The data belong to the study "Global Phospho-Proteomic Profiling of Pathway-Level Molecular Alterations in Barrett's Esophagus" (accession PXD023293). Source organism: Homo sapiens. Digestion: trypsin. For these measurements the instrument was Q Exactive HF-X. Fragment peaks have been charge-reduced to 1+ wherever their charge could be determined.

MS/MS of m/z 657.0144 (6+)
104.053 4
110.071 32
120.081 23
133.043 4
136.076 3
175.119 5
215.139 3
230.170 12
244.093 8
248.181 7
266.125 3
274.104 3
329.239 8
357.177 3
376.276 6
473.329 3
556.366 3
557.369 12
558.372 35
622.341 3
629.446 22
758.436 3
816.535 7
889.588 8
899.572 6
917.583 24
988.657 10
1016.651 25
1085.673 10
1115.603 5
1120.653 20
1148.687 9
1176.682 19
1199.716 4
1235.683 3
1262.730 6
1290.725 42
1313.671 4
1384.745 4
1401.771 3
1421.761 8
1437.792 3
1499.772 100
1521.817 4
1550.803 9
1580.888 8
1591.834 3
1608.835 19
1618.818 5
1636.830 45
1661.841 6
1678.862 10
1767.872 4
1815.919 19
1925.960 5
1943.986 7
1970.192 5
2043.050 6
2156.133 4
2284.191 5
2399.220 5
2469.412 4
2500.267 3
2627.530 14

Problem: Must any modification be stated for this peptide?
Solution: Yes: a TMT 6/10/11-plex tag on the N-terminus, a TMT 6/10/11-plex tag on K1, carbamidomethylation on C6 and a TMT 6/10/11-plex tag on K22.

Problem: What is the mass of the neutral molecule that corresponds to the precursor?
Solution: 3936.043 Da; that is (m/z − 1.00728) times 6.

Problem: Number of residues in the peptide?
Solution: Number of residues: 28.

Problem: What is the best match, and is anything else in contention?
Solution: [TMT6plex]-K[TMT6plex]TQTVC[Carbamidomethyl]NFTDGALVQHQEWDGK[TMT6plex]ESTITR, 0.99

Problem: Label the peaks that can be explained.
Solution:
- 110.07: immonium H
- 120.08: immonium F
- 133.04: immonium C(cam)
- 175.12: y1
- 215.14: int(TI)
- 230.17: cleaved tag
- 244.09: int(DGA)
- 266.13: int(QH)
- 274.10: int(TDG)
- 357.18: int(DGAL)
- 816.54: b3
- 889.59: a4
- 899.57: b4-H2O
- 917.58: b4
- 988.66: a5
- 1016.65: b5
- 1120.65: y8
- 1148.69: a6
- 1176.68: b6
- 1235.68: y9
- 1262.73: a7
- 1290.73: b7
- 1421.76: y10
- 1437.79: b8
- 1521.82: b9-NH3
- 1550.80: y11
- 1636.83: b10-NH3
- 1661.84: y12-NH3
- 1678.86: y12
- 1815.92: y13
- 1925.96: y14-H2O
- 1943.99: y14
- 2043.05: y15
- 2156.13: y16
- 2284.19: y18
- 2399.22: y19
- 2500.27: y20

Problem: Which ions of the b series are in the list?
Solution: b3, b4, b5, b6, b7 and b8.

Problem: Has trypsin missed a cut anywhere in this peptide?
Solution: The enzyme failed to cut after K1 and K22, giving a count of 2.